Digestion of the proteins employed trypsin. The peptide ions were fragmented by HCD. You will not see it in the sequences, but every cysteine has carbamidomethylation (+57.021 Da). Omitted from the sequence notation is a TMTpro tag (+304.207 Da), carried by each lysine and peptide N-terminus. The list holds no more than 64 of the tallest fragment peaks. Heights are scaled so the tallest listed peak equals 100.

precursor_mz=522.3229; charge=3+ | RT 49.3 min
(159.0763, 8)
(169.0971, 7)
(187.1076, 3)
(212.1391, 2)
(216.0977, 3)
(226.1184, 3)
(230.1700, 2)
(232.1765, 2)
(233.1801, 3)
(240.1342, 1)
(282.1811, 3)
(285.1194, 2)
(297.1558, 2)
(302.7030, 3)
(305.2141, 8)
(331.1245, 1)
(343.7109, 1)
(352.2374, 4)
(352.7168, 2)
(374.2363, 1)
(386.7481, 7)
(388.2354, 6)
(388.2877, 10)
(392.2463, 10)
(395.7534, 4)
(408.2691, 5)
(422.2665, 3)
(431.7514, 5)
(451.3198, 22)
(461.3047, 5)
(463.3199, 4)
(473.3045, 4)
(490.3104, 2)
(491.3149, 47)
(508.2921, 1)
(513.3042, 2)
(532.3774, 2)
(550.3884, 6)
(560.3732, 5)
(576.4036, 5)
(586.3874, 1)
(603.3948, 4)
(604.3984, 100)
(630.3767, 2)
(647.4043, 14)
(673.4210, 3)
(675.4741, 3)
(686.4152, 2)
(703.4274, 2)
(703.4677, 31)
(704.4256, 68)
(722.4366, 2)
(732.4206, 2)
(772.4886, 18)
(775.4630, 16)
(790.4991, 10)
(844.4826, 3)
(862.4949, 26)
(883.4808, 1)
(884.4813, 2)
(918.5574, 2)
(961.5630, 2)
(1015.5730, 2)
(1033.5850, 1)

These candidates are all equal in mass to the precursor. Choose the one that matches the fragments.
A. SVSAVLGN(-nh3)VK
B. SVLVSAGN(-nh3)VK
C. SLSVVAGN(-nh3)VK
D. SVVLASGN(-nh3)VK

B
Ion matches (b and y): 9 for A, 17 for B, 11 for C and 12 for D.

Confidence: high
Peak identities:
- int. SA, 159.0763
- int. VS-H2O, 169.0971
- int. VS, 187.1076
- int. SAG, 216.0977
- tag ion, 305.2141
- y4 2+, 352.7168
- y5 2+, 388.2354
- b1, 392.2463
- y6 2+, 431.7514
- y1, 451.3198
- a2, 463.3199
- b2-H2O, 473.3045
- b2, 491.3149
- y2-H2O, 532.3774
- y2, 550.3884
- a3, 576.4036
- b3-H2O, 586.3874
- b3, 604.3984
- y3-NH3, 630.3767
- y3, 647.4043
- a4, 675.4741
- y4-H2O, 686.4152
- b4, 703.4677
- y4, 704.4256
- b5-H2O, 772.4886
- y5, 775.4630
- b5, 790.4991
- y6-H2O, 844.4826
- y6, 862.4949
- b7, 918.5574
- y7, 961.5630
- b8, 1015.5730